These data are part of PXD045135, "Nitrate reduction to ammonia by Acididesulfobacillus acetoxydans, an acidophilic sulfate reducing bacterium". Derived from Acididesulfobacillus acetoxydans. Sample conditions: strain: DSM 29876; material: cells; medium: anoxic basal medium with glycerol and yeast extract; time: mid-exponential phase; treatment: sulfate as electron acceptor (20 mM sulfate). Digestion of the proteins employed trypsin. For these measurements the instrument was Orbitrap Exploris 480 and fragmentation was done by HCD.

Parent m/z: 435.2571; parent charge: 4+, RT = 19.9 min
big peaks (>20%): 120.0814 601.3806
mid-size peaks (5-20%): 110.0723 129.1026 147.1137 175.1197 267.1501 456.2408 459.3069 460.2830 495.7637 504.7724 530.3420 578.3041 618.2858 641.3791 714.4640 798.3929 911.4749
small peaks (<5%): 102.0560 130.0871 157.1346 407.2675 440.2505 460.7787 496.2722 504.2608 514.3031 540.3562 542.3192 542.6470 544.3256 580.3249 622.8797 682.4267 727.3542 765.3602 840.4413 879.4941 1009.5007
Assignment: IAGRQDVGNLLAAGVKR
P(correct): 0.90
Modified residues: none; Molecular formula: C74H132N26O22; Monoisotopic mass: 1737.0009 Da; Mass error: -1.0 ppm; Matched intensity: 27%; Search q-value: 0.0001; Protein: Aldehyde ferredoxin oxidoreductase (DEACI_1279, A0A8S0XB11); Species: Acididesulfobacillus acetoxydans; Neutral mass: 1736.999 Da
Peaks accounted for: y1 +R (175.1197), y4 +GVK (459.3069), y5 +A (530.3420), y6 +A (601.3806), y7 +L (714.4640), y16 3+ (542.3192), b9 (911.4749), b9 2+ (456.2408), a2 (157.1346)